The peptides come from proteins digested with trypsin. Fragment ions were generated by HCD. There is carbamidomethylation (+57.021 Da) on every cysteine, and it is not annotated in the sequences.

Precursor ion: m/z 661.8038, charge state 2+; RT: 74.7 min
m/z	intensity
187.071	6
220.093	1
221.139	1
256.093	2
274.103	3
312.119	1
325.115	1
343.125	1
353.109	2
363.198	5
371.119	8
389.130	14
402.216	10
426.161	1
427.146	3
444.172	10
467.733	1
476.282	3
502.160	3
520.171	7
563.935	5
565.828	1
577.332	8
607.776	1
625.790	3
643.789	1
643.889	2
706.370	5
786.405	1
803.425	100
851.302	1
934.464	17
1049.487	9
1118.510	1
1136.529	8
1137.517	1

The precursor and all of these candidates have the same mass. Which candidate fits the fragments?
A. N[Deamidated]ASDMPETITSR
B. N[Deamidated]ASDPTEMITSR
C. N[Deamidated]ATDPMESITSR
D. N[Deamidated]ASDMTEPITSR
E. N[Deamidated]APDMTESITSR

Answer: A
Tally of matched b and y ions: 14 for A, 9 for B, 4 for C, 12 for D and 4 for E.

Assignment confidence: 0.99
Matched peaks:
187.071 b2
256.093 b3-H2O
274.103 b3
363.198 y3
371.119 b4-H2O
389.130 b4
402.216 y7^2
467.733 y8^2
476.282 y4
502.160 b5-H2O
520.171 b5
577.332 y5
706.370 y6
786.405 y7-NH3
803.425 y7
934.464 y8
1049.487 y9
1118.510 y10-H2O
1136.529 y10